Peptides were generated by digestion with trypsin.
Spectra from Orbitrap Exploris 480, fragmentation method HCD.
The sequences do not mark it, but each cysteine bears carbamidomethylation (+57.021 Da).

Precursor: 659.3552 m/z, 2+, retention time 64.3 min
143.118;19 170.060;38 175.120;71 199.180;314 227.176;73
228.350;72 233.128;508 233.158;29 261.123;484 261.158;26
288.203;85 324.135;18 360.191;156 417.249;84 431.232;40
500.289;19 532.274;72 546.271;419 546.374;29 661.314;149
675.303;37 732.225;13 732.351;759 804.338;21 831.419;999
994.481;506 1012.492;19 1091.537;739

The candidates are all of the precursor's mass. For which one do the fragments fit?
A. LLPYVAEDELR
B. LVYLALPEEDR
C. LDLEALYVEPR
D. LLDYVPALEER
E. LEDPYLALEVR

Best fit: A
Totals of matched b and y ions: 11 for A, 1 for B, 2 for C, 4 for D and 1 for E.

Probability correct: 99%
Annotation: 175.120: y1, 199.180: a2, 227.176: b2, 233.128: internal PY-CO, 261.123: internal PY, 288.203: y2, 360.191: internal PYV, 417.249: y3, 431.232: internal PYVA, 532.274: y4, 546.271: y9++, 661.314: y5, 675.303: internal PYVAED, 732.351: y6, 831.419: y7, 994.481: y8, 1012.492: b9-H2O, 1091.537: y9